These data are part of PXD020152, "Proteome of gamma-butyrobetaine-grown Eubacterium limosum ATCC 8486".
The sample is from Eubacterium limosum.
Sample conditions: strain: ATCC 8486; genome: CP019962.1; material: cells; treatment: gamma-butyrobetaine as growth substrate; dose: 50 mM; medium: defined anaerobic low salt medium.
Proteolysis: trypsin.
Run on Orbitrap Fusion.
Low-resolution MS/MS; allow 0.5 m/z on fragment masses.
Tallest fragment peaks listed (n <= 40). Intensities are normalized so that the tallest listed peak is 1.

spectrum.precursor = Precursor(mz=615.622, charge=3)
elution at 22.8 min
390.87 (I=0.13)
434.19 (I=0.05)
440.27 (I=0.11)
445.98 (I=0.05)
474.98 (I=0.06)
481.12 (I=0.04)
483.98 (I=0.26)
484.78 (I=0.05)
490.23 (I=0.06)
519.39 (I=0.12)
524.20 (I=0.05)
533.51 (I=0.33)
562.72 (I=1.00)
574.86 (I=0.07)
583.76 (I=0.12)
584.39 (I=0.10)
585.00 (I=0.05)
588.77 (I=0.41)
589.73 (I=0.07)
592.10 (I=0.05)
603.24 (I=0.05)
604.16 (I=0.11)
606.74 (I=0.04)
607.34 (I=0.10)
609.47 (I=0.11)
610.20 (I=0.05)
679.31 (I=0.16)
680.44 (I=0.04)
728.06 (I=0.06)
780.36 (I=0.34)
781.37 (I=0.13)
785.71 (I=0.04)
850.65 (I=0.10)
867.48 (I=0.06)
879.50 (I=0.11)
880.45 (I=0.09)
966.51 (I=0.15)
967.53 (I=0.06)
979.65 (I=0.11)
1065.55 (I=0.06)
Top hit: ITHEPTGMVVTC[+57.0215]QDEK
How sure: 0.99
PTMs: carbamidomethylation on C12 | Intensity explained: 46% | Bonds covered: 6 of 15 | Organism: Eubacterium limosum | Precursor neutral mass: 1843.844 Da
Ions assigned: y6++ at 390.87 | b8++ at 434.19 | y7++ at 440.27 | b9++ at 483.98 | y8++ at 490.23 | y4 at 519.39 | b10++ at 533.51 | y10++ or b11++ at 583.76 | y5 at 679.31 | y5 isotope at 680.44 | b13++ at 728.06 | y6 at 780.36 | y6 isotope at 781.37 | b8 at 867.48 | y7 at 879.50 | b9 at 966.51 | b9 isotope at 967.53 | b10 at 1065.55